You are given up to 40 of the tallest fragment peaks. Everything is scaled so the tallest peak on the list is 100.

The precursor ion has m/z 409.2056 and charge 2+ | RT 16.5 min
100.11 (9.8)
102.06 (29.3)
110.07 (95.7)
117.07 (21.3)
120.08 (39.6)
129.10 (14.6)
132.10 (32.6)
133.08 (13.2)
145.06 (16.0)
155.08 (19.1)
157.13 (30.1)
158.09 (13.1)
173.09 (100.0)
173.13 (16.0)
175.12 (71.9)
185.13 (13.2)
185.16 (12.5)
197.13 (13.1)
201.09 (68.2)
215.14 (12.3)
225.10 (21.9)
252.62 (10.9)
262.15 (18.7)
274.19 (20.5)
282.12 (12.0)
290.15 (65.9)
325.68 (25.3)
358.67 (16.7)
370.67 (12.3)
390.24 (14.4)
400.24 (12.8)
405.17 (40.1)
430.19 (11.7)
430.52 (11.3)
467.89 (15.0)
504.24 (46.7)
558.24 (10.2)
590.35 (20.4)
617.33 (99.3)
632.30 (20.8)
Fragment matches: 175.12 y1, 290.15 y2, 405.17 y3, 504.24 y4, 252.62 y4++, 617.33 y5, 201.09 b2, 158.09 y1-NH3, 173.09 a2, 102.06 Imm-E
ID: AELVDDR
Confidence: 0.98
PTMs: none
Chemical formula: C33H56N10O14
Theoretical neutral mass: 816.3977 Da
Precursor error: -1.3 ppm
Matched intensity: 47%
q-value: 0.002
Protein match: Acetolactate synthase large subunit IlvG (ilvG, P9WG39)
Protein's organism: Mycobacterium tuberculosis
Observed mass: 816.397 Da
Stretches of unproven order: A1-E2

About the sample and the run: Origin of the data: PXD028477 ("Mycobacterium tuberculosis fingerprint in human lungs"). Organisms in this study: Homo sapiens and Mycobacterium tuberculosis H37Rv. Experimental condition: material: exhaled breath condensate; extract: total protein, trypsin digest. The proteins had been digested by trypsin. Spectra were acquired on Q Exactive HF-X.